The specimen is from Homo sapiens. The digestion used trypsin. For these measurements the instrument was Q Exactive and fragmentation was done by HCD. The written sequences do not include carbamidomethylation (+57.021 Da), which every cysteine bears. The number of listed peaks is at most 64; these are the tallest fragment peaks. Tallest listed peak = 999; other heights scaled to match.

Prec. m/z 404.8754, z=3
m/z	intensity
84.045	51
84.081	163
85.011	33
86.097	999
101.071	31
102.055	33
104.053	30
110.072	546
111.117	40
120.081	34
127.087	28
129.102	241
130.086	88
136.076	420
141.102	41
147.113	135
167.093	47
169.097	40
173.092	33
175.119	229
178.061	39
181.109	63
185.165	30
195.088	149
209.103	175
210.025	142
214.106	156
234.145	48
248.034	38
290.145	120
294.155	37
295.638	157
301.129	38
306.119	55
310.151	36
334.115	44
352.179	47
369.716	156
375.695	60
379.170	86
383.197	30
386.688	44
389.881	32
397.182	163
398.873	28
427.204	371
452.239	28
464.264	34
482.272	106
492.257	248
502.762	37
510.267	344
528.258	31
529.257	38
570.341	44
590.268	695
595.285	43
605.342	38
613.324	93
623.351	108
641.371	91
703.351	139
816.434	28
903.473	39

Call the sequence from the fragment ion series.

Precursor (3+) at m/z 404.8754: neutral mass 1211.604 Da.

For the y series, read from the C-terminus and start from water plus a proton (19.018):
y1 175.119: +156.101 = R
y2 290.145: +115.026 = D
y3 427.204: +137.059 = H
y4 590.268: +163.064 = Y
y5 703.351: +113.083 = L/I
y6 816.434: +113.083 = L/I
y7 903.473: +87.039 = S
From the last y ion up to MH+: 309.14 = residues left unassigned

b ions, from the N-terminus, starting at a proton (1.007):
b2 209.103: +208.096 = possibly A + H (order not shown)
b3 310.151: +101.048 = T
b4 397.182: +87.031 = S
b5 510.267: +113.085 = L/I
b6 623.351: +113.084 = L/I

Reading, N- to C-terminus: <208.096>TSLLYHDR (unresolved stretches are given as masses). L is written for L/I.

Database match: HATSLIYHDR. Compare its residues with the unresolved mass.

- HA: calculated 208.096, observed 208.096
The whole peptide comes to 1211.605 Da, against 1211.604 measured.

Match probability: 99%
What each peak is:
- 86.097: imm. L/I
- 110.072: imm. H
- 136.076: imm. Y
- 173.092: int. AT
- 175.119: y1
- 181.109: a2
- 209.103: b2
- 214.106: y3++
- 290.145: y2
- 295.638: y4++
- 301.129: int. YH
- 310.151: b3
- 352.179: y5++
- 379.170: b4-H2O
- 397.182: b4
- 398.873: precursor-H2O+++
- 427.204: y3
- 452.239: y7++
- 482.272: a5
- 492.257: b5-H2O
- 502.762: y8++
- 510.267: b5
- 590.268: y4
- 605.342: b6-H2O
- 623.351: b6
- 703.351: y5
- 816.434: y6
- 903.473: y7